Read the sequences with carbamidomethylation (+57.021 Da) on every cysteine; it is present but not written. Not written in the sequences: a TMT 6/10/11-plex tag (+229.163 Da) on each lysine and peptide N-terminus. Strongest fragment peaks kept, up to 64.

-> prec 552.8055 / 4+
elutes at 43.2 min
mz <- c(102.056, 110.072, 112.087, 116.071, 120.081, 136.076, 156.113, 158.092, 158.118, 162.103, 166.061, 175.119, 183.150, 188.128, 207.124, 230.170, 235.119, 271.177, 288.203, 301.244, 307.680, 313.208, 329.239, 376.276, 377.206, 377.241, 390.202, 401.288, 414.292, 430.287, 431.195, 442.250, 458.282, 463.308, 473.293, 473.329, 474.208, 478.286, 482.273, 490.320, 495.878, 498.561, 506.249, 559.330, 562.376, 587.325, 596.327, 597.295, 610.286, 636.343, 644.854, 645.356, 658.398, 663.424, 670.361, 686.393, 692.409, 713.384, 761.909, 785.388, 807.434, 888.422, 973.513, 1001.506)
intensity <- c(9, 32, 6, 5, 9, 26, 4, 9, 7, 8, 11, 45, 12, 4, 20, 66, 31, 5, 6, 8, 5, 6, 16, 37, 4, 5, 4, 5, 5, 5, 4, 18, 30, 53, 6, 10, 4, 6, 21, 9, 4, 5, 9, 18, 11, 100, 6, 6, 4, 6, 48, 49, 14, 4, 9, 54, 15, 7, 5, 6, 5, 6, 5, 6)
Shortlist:
1. VEEVPHPLDRDYQLLR (0.99)
PTMs: only the fixed ones | Calculated mass: 2207.1902 Da | Intensity explained: 69% | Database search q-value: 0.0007 | Source protein: Protein mono-ADP-ribosyltransferase PARP3 (Parp3, Q3ULW8)
Fragment matches: 175.119 y1; 288.203 y2; 401.288 y3; 692.409 y5; 807.434 y6; 482.273 y7++; 596.327 y9++; 644.854 y10++; 713.384 y11++; 761.909 y12++; 329.239 b1; 458.282 b2; 587.325 b3; 686.393 b4; 158.092 y1-NH3; 271.177 y2-NH3; 636.343 y10-NH3++; 301.244 a1; 430.287 a2; 559.330 a3; 658.398 a4; 207.124 int. PH-CO; 235.119 int. PH; 597.295 int. PLDRD; 102.056 immonium E; 110.072 immonium H; 112.087 immonium R-NH3; 136.076 immonium Y; 230.170 cleaved tag; 645.356 y10++ M+1

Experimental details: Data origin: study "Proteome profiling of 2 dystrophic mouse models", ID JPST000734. The sample originates from Mus musculus. Experimental condition: strain: C57BL/6 background; material: tibialis anterior muscle; health: mixed: healthy and Duchenne muscular dystrophy models; time: 16 weeks of age; multiplexed genotypes: wild type, mdx, mdx52 (3 mice each); fraction: IEF fraction 57. Proteolysis was carried out with trypsin. Instrument = Q Exactive; fragmentation = HCD.